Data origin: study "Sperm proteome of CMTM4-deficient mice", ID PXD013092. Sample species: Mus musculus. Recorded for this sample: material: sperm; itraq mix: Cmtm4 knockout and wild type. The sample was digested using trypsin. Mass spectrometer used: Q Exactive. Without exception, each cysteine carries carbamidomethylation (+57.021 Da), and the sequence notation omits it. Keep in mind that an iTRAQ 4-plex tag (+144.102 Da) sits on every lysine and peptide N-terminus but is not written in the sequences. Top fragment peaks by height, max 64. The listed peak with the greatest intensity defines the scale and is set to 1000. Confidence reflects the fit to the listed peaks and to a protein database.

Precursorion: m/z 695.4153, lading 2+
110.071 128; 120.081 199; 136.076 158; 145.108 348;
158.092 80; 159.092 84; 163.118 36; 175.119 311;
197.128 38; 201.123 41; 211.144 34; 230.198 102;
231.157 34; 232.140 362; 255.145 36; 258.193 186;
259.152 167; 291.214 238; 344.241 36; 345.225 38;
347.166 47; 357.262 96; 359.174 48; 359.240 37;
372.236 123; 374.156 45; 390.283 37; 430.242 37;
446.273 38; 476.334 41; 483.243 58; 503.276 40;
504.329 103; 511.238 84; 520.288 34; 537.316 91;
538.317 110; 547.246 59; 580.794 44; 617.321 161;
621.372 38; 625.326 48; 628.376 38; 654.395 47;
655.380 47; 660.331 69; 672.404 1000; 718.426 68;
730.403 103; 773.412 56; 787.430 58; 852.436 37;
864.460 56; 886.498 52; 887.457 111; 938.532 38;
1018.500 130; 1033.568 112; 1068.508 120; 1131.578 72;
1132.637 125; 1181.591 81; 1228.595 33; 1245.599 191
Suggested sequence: IVFVDPSLTVR (0.99)
Chemical formula: C62[13C]3H108N15[15N]O17
Theoretical neutral mass: 1388.8149 Da
Error: +0.8 ppm
Cleavages seen: 6 of 10
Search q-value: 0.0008
Protein match: Anterior gradient protein 2 homolog (Agr2, O88312)
Residues: 128-138
Residues the ladder does not order: P6-V10
Labelled peaks:
y6 672.40
tag ion 145.11
y1 175.12
imm. F 120.08
b1 258.19
y10 1132.64
y9 1033.57
b3 504.33
a1 230.20
b2 357.26
y1-NH3 158.09
b5 718.43
y7 787.43
y8 886.50
y6-NH3 655.38
y6-H2O 654.40
a3 476.33